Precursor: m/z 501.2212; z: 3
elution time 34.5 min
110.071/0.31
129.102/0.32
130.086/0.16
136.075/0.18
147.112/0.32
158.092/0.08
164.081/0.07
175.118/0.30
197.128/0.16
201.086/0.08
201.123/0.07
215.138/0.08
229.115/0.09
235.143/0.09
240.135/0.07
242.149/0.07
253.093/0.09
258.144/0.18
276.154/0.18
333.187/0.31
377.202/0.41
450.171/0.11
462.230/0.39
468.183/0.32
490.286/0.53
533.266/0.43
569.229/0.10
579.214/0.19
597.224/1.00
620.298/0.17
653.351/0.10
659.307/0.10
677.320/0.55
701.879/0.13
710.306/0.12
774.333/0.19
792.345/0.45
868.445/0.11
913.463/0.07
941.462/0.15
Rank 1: HN[+0.9840]GSAELDGSAESAR
Conf.: 98%
Mods: deamidation on N2 | Chemical formula: C58H92N20O27 | Intensity explained: 60% | Bonds covered: 10 of 14 | Order taken from the database: H1-N2, G3-A5, S13-A14
Fragment ions: 110.071 is imm H, 158.092 is y1-17, 175.118 is y1, 201.086 is AE internal, 253.093 is b2, 333.187 is y3, 450.171 is b5-18, 462.230 is y4, 468.183 is b5, 533.266 is y5, 569.229 is a6, 579.214 is b6-18, 597.224 is b6, 620.298 is y6, 659.307 is y7-18, 677.320 is y7, 710.306 is b7, 774.333 is y8-18, 792.345 is y8

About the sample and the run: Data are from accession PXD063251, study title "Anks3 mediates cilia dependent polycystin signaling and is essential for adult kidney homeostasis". Sampled organism(s): Mus musculus. Conditions of this sample: strain: Pkd1 flox/flox; Pax8rtTA; TetOCre; material: primary kidney cell culture; extract: anti-Anks3 immunoprecipitate, 75 kDa gel band. Protein digestion was performed with trypsin. The instrument in this experiment was Q Exactive Plus.